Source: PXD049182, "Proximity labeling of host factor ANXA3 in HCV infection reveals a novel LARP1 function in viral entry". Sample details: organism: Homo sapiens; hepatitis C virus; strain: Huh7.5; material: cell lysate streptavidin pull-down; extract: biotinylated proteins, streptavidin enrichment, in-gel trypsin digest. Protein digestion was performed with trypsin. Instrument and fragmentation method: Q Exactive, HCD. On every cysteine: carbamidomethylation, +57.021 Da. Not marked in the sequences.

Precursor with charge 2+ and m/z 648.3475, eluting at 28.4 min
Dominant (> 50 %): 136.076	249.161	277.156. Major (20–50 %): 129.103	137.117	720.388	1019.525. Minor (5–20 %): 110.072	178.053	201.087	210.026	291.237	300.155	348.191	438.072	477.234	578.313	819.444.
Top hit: YLAEVAAGDDK(+8.01)K(+8.01) (near certain)
Modifications: a heavy SILAC label on K11 and a heavy SILAC label on K12; Theoretical neutral mass: 1294.6740 Da; Share of listed intensity explained: 88%; Bond coverage: 6 of 11; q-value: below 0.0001; Protein: 14-3-3 protein zeta/delta (YWHAZ, P63104); Protein positions: 128-139; Residues whose order the peaks leave open: Y1-L2, G8-D10
Peak identities:
- 291.24: y2
- 578.31: y5
- 720.39: y7
- 819.44: y8
- 1019.53: y10
- 277.16: b2
- 348.19: b3
- 477.23: b4
- 137.12: y1-H2O
- 249.16: a2
- 201.09: internal AE
- 300.16: internal AEV
- 136.08: imm(Y)